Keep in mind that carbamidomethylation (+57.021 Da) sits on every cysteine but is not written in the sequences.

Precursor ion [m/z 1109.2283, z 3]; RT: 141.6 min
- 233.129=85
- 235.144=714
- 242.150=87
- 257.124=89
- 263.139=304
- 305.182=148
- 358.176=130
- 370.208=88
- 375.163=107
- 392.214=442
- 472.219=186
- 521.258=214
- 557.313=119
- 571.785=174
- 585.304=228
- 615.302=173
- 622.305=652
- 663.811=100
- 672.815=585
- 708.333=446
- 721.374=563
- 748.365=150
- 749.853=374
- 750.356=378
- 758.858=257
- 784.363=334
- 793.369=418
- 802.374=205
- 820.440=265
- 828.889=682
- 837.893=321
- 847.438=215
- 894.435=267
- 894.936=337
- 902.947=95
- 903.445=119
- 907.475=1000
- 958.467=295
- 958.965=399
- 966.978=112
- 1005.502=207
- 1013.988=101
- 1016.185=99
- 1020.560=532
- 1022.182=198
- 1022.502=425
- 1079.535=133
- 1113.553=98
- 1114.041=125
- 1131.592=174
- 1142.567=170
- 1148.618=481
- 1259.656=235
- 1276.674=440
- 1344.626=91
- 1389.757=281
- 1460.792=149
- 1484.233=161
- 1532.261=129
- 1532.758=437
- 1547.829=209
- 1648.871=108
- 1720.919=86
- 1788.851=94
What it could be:
1. VYPPYNIYVSAHSDATSALQQISVVTESGTK, secure
Calculated monoisotopic mass: 3324.6514 Da | Matched intensity: 51% | Bond coverage: 16 of 30 | Precursor neutral mass: 3324.663 Da | Stretches of unproven order: V1-Y2, P3-I7, Y8-A15, G29-K31
Marked peaks: 235.14: a2 | 242.15: int. LQ | 257.12: int. QQ | 263.14: b2 | 305.18: y3 | 358.18: int. YPP | 370.21: int. LQQ | 392.21: y4 | 472.22: int. PPYN | 521.26: y5 | 585.30: int. PPYNI | 622.31: y6 | 721.37: y7 | 748.37: int. PPYNIY | 820.44: y8 | 847.44: b7 | 907.48: y9 | 1020.56: y10 | 1131.59: y11-NH3 | 1148.62: y11 | 1259.66: y12-NH3 | 1276.67: y12 | 1389.76: y13 | 1460.79: y14 | 1532.26: y29^2 | 1532.76: y29^2 M+1 | 1547.83: y15 | 1648.87: y16

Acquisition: Species in the dataset: Caenorhabditis elegans and Homo sapiens. The protease here was trypsin. Instrument = Q Exactive HF; fragmentation = HCD.